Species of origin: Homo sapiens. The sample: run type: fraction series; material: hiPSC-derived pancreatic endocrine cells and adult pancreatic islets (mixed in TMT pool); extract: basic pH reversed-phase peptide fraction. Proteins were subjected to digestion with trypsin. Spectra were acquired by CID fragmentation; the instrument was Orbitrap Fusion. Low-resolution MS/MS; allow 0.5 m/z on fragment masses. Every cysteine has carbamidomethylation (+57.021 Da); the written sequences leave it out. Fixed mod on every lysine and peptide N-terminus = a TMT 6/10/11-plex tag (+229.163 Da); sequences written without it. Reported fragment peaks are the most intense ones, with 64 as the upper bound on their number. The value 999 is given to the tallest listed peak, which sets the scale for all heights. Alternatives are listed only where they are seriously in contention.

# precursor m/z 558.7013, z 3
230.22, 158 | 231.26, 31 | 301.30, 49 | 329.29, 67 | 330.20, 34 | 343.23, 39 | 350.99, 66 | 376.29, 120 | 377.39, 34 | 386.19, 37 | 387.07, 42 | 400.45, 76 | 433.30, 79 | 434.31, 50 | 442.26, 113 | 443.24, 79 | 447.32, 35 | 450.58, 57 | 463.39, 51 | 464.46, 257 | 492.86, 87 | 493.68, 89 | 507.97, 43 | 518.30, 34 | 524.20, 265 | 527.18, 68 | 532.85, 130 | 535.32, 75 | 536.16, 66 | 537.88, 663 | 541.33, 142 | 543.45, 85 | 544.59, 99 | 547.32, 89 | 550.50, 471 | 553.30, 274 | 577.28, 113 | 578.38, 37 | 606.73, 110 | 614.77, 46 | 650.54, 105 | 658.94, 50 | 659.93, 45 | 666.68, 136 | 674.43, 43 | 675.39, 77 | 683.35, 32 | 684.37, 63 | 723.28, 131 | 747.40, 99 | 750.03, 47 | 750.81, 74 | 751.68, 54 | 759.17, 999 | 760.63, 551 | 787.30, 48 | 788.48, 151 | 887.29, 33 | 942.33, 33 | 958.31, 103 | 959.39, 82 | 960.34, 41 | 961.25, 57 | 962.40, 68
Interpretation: IKVQGLNSK (99%)
Modifications: only the fixed ones
Elemental formula: C67[13C]12H139N16[15N]3O19
Calculated mass: 1673.0808 Da
Cleavages seen: 6 of 8
Organism: Homo sapiens
Order taken from the database: K2-Q4
Peak identities:
230.22, 158 "none" | 231.26, 31 "none" | 301.30, 49 "none" | 329.29, 67 "none" | 330.20, 34 "none" | 343.23, 39 "b1" | 350.99, 66 "none" | 376.29, 120 "y1" | 377.39, 34 "y1 M+1" | 386.19, 37 "none" | 387.07, 42 "none" | 400.45, 76 "none" | 433.30, 79 "none" | 434.31, 50 "none" | 442.26, 113 "none" | 443.24, 79 "none" | 447.32, 35 "none" | 450.58, 57 "none" | 463.39, 51 "y2" | 464.46, 257 "b4++" | 492.86, 87 "b5++" | 493.68, 89 "none" | 507.97, 43 "none" | 518.30, 34 "none" | 524.20, 265 "none" | 527.18, 68 "none" | 532.85, 130 "none" | 535.32, 75 "none" | 536.16, 66 "none" | 537.88, 663 "none" | 541.33, 142 "none" | 543.45, 85 "none" | 544.59, 99 "none" | 547.32, 89 "none" | 550.50, 471 "none" | 553.30, 274 "none" | 577.28, 113 "y3" | 578.38, 37 "y3 M+1" | 606.73, 110 "b7++" | 614.77, 46 "none" | 650.54, 105 "none" | 658.94, 50 "none" | 659.93, 45 "none" | 666.68, 136 "y8++" | 674.43, 43 "none" | 675.39, 77 "none" | 683.35, 32 "none" | 684.37, 63 "none" | 723.28, 131 "none" | 747.40, 99 "y5" | 750.03, 47 "none" | 750.81, 74 "none" | 751.68, 54 "none" | 759.17, 999 "none" | 760.63, 551 "none" | 787.30, 48 "none" | 788.48, 151 "none" | 887.29, 33 "none" | 942.33, 33 "none" | 958.31, 103 "none" | 959.39, 82 "none" | 960.34, 41 "none" | 961.25, 57 "none" | 962.40, 68 "none"